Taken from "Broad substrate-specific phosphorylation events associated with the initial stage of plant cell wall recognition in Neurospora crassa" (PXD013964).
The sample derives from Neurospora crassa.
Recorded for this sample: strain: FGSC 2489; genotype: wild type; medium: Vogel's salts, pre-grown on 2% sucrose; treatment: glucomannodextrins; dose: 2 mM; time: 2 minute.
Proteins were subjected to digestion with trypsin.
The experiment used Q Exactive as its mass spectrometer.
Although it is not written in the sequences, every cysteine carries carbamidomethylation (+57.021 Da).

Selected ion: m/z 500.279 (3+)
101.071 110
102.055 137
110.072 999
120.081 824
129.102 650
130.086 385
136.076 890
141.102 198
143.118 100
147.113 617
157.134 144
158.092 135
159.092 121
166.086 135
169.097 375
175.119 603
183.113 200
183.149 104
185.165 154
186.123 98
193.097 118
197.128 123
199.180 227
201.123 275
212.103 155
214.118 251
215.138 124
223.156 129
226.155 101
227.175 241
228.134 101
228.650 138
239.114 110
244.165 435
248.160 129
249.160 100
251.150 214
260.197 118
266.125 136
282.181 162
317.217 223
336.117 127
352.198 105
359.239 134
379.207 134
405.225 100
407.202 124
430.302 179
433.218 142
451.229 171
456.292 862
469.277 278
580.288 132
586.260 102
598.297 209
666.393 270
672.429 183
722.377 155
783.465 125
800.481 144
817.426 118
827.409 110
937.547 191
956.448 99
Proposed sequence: IDGYLHQLELGLK (prob. 99%)
Mods: none; Formula: C69H111N17O20; Monoisotopic mass: 1497.8191 Da; Cleavages seen: 7 of 12; Residues whose order the peaks leave open: I1-L5, L8-E9
Annotation: immonium Q 101.071 | immonium E 102.055 | immonium H 110.072 | y1-H2O 129.102 | y1-NH3 130.086 | immonium Y 136.076 | y1 147.113 | a2 201.123 | y2 260.197 | y3 317.217 | internal DGY 336.117 | internal LHQ 379.207 | y4 430.302 | y8^2+ 469.277 | y6 672.429 | y7-NH3 783.465 | y7 800.481 | b7 827.409 | y8 937.547